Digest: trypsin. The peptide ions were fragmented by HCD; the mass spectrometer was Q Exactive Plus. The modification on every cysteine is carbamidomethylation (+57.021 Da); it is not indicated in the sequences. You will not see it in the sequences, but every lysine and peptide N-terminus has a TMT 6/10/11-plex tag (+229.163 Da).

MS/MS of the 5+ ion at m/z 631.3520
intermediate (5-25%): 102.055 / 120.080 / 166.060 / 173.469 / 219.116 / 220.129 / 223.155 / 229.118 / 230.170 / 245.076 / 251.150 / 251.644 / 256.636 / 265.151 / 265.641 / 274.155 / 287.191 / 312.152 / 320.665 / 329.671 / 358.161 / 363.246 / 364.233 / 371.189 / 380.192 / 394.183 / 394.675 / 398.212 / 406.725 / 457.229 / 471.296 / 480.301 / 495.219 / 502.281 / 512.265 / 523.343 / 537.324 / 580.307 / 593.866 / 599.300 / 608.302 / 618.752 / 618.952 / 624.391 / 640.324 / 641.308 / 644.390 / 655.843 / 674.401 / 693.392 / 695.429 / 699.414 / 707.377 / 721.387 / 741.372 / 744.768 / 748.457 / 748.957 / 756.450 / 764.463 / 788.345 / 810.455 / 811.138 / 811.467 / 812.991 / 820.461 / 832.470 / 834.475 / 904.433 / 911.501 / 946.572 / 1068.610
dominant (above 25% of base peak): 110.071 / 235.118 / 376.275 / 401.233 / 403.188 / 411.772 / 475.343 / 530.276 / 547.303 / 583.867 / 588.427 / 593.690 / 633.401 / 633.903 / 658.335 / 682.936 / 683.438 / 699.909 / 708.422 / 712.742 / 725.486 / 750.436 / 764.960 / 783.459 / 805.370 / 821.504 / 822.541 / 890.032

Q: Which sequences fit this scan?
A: GNEQM[+15.9949]VLDELHLLQTLNHPHIVK
Match confidence: 99%

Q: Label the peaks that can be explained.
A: 102.06 is immonium E, 110.07 is immonium H, 223.16 is internal LH-CO, 229.12 is internal LD, 230.17 is tag ion, 235.12 is internal HP, 245.08 is internal DE, 251.15 is internal LH, 287.19 is b1, 358.16 is internal LDE, 363.25 is y4 2+, 364.23 is internal LHL, 376.28 is y1, 380.19 is internal ELH, 401.23 is b2, 411.77 is y5 2+, 457.23 is internal VLDE, 475.34 is y2, 480.30 is y6 2+, 495.22 is internal DELH, 502.28 is a3, 512.27 is b3-H2O, 530.28 is b3, 537.32 is y7 2+, 588.43 is y3, 593.69 is y13 3+, 593.87 is y8 2+, 640.32 is b4-H2O, 641.31 is b4-NH3, 644.39 is y9 2+, 658.34 is b4, 674.40 is y15 3+, 699.41 is y10-H2O 2+, 699.91 is y10-NH3 2+, 708.42 is y10 2+, 712.74 is y16 3+, 725.49 is y4, 741.37 is b5-CH4SO, 750.44 is y17 3+, 756.45 is y11-NH3 2+, 764.96 is y11 2+, 783.46 is y18 3+, 788.35 is b5-NH3, 805.37 is b5, 812.99 is y12-NH3 2+, 821.50 is y12 2+, 822.54 is y5, 832.47 is y19 3+, 890.03 is y13 2+, 904.43 is b6, 946.57 is y14 2+, 1068.61 is y16 2+